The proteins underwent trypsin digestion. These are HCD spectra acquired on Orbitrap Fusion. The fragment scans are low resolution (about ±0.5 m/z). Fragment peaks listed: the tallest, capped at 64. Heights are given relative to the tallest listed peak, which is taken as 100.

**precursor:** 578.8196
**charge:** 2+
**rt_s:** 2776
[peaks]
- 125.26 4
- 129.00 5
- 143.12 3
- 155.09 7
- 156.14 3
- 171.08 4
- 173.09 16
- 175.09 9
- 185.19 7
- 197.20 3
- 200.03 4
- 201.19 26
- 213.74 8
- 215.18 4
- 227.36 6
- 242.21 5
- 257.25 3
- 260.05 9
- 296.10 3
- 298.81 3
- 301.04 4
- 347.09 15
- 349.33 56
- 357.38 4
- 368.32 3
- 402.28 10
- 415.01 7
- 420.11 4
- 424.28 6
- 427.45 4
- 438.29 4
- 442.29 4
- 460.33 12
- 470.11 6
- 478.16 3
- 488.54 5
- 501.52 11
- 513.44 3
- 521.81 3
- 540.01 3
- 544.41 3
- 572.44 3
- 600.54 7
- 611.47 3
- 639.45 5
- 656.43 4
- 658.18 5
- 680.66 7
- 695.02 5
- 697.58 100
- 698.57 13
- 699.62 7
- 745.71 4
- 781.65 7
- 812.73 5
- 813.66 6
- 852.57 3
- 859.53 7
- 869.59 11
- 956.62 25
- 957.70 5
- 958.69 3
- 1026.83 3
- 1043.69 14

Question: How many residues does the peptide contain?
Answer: Its length is 11 residues.

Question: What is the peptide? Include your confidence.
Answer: LSSGDPVVNLR
Confidence in the match: 0.99
Competing matches: n/a

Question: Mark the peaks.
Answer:
m/z 175.09: y1
m/z 201.19: b2
m/z 349.33: y6^2
m/z 402.28: y3
m/z 442.29: b5-18
m/z 460.33: b5
m/z 501.52: y4
m/z 600.54: y5
m/z 656.43: b7
m/z 697.58: y6
m/z 698.57: y6 iso1
m/z 812.73: y7
m/z 869.59: y8 or b9
m/z 956.62: y9
m/z 957.70: y9 iso1
m/z 1043.69: y10

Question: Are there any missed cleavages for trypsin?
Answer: No.

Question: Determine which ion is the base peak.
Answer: The peak at m/z 697.58 is y6: the last 6 residues (PVVNLR), charge 1+.

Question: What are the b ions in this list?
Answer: b2, b5 and b7.